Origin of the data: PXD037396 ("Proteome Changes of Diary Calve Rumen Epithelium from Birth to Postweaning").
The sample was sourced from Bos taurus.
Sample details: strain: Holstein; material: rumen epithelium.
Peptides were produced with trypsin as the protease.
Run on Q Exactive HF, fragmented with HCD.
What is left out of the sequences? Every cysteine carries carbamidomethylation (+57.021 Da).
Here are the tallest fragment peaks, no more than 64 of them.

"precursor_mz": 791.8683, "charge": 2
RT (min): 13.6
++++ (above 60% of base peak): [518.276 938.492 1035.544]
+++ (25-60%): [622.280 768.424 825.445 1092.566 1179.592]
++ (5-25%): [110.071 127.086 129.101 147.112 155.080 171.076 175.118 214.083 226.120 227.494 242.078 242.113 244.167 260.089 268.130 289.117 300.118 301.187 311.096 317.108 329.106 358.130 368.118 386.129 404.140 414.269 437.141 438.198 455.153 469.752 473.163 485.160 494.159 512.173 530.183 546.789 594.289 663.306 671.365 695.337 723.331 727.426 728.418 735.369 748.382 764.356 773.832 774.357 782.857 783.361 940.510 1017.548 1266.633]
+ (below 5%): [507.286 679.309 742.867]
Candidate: GSDGSSGPP[+15.9949]GPP[+15.9949]GSIGPK [favoured, 75%]; or something unlisted [outside chance, 25%]
Peak assignments: {"y1": 147.112, "y2": 244.167, "y3": 301.187, "y4": 414.269, "y7": 671.365, "y8": 768.424, "y9": 825.445, "y10": 938.492, "y10(2+)": 469.752, "y11": 1035.544, "y11(2+)": 518.276, "y12": 1092.566, "y12(2+)": 546.789, "y13": 1179.592, "y14": 1266.633, "b3": 260.089, "b4": 317.108, "b5": 404.140, "y1-H2O": 129.101, "b3-H2O": 242.078, "b5-H2O": 386.129, "b6-H2O": 473.163, "b7-H2O": 530.183, "precursor-H2O(2+)": 782.857, "precursor-NH3(2+)": 783.361, "int GP-CO": 127.086, "int GP": 155.080, "int P[+15.9949]G": 171.076, "int SGP": 242.113, "int GPP[+15.9949]": 268.130, "int P[+15.9949]GPP[+15.9949]G": 438.198}